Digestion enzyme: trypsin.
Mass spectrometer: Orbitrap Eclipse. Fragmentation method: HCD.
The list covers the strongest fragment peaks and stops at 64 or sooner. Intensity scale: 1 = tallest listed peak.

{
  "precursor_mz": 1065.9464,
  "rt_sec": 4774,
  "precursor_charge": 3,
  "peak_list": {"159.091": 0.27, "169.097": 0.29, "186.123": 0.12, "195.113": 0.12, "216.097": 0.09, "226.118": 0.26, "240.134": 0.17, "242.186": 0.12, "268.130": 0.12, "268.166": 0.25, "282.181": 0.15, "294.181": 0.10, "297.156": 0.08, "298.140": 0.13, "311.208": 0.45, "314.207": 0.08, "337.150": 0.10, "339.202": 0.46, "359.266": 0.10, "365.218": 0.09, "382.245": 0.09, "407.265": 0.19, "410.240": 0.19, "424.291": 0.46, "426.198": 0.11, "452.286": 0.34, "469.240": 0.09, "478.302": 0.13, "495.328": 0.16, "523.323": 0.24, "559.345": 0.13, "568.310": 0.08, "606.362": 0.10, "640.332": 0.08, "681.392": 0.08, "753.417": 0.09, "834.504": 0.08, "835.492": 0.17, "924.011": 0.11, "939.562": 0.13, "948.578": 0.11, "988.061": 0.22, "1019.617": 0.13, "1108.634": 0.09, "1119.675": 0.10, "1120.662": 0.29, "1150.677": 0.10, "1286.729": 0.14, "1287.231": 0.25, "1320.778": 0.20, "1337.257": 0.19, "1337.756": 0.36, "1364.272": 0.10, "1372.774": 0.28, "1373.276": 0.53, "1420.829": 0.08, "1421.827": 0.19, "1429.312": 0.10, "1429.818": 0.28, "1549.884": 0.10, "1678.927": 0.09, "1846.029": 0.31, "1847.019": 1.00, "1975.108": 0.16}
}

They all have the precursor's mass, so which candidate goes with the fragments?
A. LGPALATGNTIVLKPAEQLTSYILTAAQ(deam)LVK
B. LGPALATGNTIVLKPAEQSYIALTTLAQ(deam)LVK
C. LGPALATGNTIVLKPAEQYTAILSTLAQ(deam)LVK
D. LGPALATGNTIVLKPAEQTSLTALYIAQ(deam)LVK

(D)

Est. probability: 0.98
Matched peaks: 1847.02: y17, 1373.28: y26²⁺+i, 424.29: a5, 339.20: b4, 311.21: a4, 1337.76: y25²⁺+i, 452.29: b5, 1120.66: y10, 169.10: int. PA, 1429.82: y27²⁺+i, 1372.77: y26²⁺, 226.12: int. GPA, 1287.23: y24²⁺+i, 268.17: b3, 523.32: b6, 988.06: y18²⁺, 1320.78: y12, 1337.26: y25²⁺, 1421.83: y13, 835.49: y7, 495.33: a6, 1975.11: y18, 282.18: int. PAL, 1286.73: y24²⁺, 559.35: y5, 1019.62: y9, 298.14: int. PAE, 242.19: int. LK, 948.58: y8, 924.01: y17²⁺, 426.20: int. PAEQ, 606.36: b7-H2O, 1364.27: y26-NH3²⁺, 1150.68: y21²⁺, 1549.88: y14, 359.27: y3, 1429.31: y27²⁺, 216.10: int. NT, 1678.93: y15, 1108.63: b12, 681.39: b8, 314.21: int. TIV